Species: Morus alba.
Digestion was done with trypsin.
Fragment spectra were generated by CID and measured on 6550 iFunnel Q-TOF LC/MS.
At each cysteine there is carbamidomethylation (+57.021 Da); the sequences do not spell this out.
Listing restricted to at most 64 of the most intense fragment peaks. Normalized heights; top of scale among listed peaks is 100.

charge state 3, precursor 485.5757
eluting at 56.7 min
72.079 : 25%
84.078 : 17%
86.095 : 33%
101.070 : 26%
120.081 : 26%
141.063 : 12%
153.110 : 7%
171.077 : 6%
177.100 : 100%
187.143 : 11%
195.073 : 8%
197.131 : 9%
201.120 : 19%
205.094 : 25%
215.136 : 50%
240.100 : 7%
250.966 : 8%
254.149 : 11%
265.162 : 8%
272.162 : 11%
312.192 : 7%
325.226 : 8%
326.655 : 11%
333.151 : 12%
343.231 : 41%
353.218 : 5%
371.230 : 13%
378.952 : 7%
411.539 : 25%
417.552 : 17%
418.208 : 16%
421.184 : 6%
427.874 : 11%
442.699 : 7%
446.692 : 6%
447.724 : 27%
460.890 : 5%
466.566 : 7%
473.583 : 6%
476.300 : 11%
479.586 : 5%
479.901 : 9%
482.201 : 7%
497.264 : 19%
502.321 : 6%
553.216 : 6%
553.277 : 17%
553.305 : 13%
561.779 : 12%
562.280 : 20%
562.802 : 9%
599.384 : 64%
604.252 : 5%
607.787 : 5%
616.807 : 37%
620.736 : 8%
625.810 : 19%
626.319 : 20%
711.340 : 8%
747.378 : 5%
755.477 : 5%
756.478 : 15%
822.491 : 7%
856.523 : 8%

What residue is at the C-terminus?
K, lysine.

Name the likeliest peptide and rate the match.
GFQEVFGHGFTTK
Confidence in the match: confident, 99%

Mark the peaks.
72.079: V immonium, 101.070: Q immonium, 120.081: F immonium, 177.100: a2, 205.094: b2, 333.151: b3, 442.699: b8-H2O 2+, 447.724: y8 2+, 466.566: y12 3+, 479.901: prec-NH3 3+, 497.264: y9 2+, 553.277: y10-NH3 2+, 553.305: y5, 561.779: y10 2+, 616.807: y11-H2O 2+, 625.810: y11 2+, 747.378: y7